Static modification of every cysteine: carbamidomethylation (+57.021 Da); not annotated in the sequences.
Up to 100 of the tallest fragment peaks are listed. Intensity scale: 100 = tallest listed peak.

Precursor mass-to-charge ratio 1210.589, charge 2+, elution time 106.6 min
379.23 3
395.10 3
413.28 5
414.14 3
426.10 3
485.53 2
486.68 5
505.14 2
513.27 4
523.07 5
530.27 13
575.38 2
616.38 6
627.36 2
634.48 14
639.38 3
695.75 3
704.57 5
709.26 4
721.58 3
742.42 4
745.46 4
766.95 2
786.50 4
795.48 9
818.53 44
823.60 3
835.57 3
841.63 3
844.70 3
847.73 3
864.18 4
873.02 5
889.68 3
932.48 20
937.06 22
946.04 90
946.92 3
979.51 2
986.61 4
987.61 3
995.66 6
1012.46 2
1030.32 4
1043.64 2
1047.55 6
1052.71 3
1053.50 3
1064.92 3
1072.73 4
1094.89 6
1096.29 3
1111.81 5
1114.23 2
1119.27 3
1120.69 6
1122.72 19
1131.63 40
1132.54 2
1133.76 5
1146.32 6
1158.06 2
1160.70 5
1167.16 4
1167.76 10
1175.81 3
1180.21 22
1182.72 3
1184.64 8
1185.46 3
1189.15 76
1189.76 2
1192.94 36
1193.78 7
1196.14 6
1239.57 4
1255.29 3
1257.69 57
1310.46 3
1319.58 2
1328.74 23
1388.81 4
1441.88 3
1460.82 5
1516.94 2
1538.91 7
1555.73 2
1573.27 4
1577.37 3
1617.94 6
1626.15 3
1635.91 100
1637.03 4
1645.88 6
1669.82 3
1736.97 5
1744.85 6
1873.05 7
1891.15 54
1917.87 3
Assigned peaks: 795.48 -> y6 | 932.48 -> y7 +H | 1047.55 -> y8 +D | 1160.70 -> y9 +L | 1257.69 -> y10 +P | 1328.74 -> y11 +A | 1441.88 -> y12 +L | 1538.91 -> y13 +P | 1635.91 -> y14 +P | 818.53 -> y14++ | 1736.97 -> y15 +T | 1891.15 -> y17 +PG | 946.04 -> y17++ | 995.66 -> y18++ +V | 1052.71 -> y19++ +N | 1131.63 -> y21++ +GT | 530.27 -> b5 | 627.36 -> b6 +P | 979.51 -> b10 | 1617.94 -> y14-H2O | 1873.05 -> y17-H2O | 937.06 -> y17-H2O++ | 1122.72 -> y21-H2O++ | 413.28 -> b4-H2O | 513.27 -> b5-NH3 | 1460.82 -> a15 | 1637.03 -> y14 iso1
Top hit: [Carbamyl]-DGTNVPGTPPLAPLDHYEQEVK, very likely
PTMs: carbamylation on the N-terminus | Matched intensity: 58% | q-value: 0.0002 | From protein: Menaquinol:cytochrome c reductase iron-sulfur subunit (qcrA, P46911) | Taxon: Bacillus subtilis

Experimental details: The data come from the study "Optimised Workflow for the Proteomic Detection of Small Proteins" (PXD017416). The sample under study is from Bacillus subtilis subsp. subtilis str. 168. Peptides were produced with trypsin as the protease. Fragmentation mode: CID. Expect fragment mass errors of up to 0.5 m/z.